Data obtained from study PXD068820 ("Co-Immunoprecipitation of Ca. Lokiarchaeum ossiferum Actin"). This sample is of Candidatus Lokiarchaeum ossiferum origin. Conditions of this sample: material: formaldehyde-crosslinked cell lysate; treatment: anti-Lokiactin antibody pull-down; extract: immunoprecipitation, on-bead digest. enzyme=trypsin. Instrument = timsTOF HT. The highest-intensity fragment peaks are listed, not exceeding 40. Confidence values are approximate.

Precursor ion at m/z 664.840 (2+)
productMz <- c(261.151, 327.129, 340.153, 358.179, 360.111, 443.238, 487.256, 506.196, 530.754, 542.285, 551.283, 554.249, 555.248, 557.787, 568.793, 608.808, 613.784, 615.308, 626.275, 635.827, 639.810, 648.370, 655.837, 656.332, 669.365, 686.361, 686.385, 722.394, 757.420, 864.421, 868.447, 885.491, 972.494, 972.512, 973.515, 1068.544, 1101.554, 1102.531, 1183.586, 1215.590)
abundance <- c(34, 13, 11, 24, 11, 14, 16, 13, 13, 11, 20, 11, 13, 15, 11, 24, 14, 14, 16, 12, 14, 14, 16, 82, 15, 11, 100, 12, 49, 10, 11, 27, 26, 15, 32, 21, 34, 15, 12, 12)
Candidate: LNESQAPK(+14.02)ADNK
P(correct): 0.80
Other contenders: LNESQAPKAD(+14.02)NK 0.10
Source protein: Immunoglobulin G-binding protein A (spa, P38507)
Species: Staphylococcus aureus
What each peak is, assuming the first: 261.151 = y2, 340.153 = b3-NH3, 443.238 = y8²⁺, 542.285 = y10-H2O²⁺, 551.283 = y10²⁺, 554.249 = b5-H2O, 555.248 = b5-NH3, 626.275 = b6-NH3, 655.837 = precursor-H2O²⁺, 656.332 = precursor-NH3²⁺, 669.365 = y6-NH3, 686.385 = y6, 757.420 = y7, 868.447 = y8-NH3, 885.491 = y8, 972.512 = y9, 1068.544 = b10, 1101.554 = y10, 1215.590 = y11